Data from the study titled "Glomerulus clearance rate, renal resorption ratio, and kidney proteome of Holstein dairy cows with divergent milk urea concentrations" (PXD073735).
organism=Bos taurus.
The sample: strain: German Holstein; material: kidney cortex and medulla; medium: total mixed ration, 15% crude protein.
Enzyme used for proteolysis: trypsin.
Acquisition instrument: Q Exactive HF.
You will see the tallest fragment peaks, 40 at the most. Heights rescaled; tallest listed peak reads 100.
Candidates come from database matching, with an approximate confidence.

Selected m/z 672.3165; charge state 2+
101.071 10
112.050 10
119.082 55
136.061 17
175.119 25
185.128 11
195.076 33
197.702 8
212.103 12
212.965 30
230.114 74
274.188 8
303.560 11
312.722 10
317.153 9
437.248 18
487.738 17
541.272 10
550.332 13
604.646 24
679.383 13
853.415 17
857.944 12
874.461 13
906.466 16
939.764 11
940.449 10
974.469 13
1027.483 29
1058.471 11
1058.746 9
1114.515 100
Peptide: TQSSSC[Propionamide]EIYVR (99%)
Mods: propionamide on C6; Elemental formula: C55H90N16O21S; Calculated monoisotopic mass: 1342.6187 Da; Precursor mass error: -0.2 ppm; Species: Bos taurus; Observed mass: 1342.618 Da; Residues the ladder does not order: T1-Q2
Fragment ions: 101.071 -> imm Q | 175.119 -> y1 | 212.103 -> b2-H2O | 230.114 -> b2 | 274.188 -> y2 | 437.248 -> y3 | 550.332 -> y4 | 679.383 -> y5 | 853.415 -> y6 | 940.449 -> y7 | 1027.483 -> y8 | 1114.515 -> y9